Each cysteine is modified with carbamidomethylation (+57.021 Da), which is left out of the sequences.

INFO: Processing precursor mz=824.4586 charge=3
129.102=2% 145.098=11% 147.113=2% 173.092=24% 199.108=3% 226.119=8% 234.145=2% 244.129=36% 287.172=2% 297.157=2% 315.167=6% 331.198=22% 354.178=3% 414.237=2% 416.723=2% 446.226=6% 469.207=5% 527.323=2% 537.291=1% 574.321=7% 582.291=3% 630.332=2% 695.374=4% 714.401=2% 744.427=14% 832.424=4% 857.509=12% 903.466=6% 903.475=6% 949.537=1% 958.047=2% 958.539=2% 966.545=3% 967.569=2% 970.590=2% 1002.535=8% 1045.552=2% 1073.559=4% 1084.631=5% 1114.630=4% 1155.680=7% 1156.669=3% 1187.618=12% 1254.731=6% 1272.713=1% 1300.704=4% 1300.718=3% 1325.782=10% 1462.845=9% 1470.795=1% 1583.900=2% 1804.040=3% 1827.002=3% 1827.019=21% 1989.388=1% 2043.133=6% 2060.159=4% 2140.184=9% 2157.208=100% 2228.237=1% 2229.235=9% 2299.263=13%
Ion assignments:
147.113	y1
234.145	y2
331.198	y3
446.226	y4
574.321	y5
744.427	y7
857.509	y8
970.590	y9
1084.631	y10
1155.680	y11
1254.731	y12
1325.782	y13
1462.845	y14
1804.040	y17
966.545	y18^2+
2060.159	y19
2157.208	y20
2228.237	y21
1114.630	y21^2+
2299.263	y22
173.092	b2
244.129	b3
315.167	b4
949.537	b19^2+
129.102	y1-H2O
958.047	y18-NH3^2+
2043.133	y19-NH3
2140.184	y20-NH3
226.119	b3-H2O
297.157	b4-H2O
145.098	a2
287.172	a4
354.178	int(PQQ)
414.237	int(GIKD)
469.207	int(PQQD)
582.291	int(PQQDL)
695.374	int(PQQDLL)
Likeliest peptide: TAAAPQQDLLHAVANILGIKDPSK (near certain, 99%)
Mods: none
Molecular formula: C109H183N31O34
Monoisotopic mass: 2470.3544 Da
Error: -0.2 ppm
Backbone bonds with an ion: 19 of 23
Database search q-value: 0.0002
Protein: Fatty acid synthase (LOC113498344, A0A7E5W0P0)
Residues: 2015-2038
Neutral mass: 2470.354 Da
Residues the ladder does not order: T1-A2, D8-L10, G18-I19

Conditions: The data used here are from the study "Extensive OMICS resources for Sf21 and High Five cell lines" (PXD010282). The study covers Spodoptera frugiperda and Trichoplusia ni. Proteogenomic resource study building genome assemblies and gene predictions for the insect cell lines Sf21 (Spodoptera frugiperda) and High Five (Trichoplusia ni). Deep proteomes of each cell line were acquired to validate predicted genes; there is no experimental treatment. Sample conditions: strain: High Five; material: cells; extract: tryptic peptides, high pH reversed-phase prefractionated; method: MaxQuant Andromeda peak list, HCD FTMS. The protease here was trypsin. Charge deconvolution was applied to those fragments whose charge was readable.